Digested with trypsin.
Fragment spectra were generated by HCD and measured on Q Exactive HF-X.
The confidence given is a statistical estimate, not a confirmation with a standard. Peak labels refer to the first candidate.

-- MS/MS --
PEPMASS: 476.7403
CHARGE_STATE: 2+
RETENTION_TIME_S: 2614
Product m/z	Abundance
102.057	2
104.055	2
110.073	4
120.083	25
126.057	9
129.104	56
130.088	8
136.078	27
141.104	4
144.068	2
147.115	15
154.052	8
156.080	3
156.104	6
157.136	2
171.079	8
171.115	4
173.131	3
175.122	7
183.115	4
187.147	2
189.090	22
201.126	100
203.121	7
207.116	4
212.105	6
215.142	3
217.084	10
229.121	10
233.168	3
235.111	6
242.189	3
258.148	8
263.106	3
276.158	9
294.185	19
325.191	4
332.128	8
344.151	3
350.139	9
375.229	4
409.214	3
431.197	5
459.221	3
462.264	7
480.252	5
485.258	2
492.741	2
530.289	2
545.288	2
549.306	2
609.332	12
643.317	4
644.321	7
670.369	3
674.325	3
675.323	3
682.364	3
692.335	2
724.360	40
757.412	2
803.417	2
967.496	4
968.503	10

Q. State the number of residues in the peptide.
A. It contains 8 residues.

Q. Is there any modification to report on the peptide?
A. No modifications to list.

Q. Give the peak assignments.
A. 147.115: y1, 276.158: y2, 375.229: y3, 462.264: y4, 609.332: y5, 724.360: y6, 229.121: b2, 344.151: b3, 129.104: y1-H2O, 130.088: y1-NH3, 258.148: y2-H2O, 201.126: a2, 207.116: int(FS-CO), 235.111: int(FS), 263.106: int(DF), 332.128: int(DFS-H2O), 350.139: int(DFS), 102.057: immonium E, 120.083: immonium F

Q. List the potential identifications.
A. DIDFSVEK (0.99)
Looks chimeric with: SEIKPNIYADFK/3 at m/z 475.59, with 217.084: b2, 294.185: y2, 409.214: y3, 480.252: y4, 643.317: y5, 967.496: y8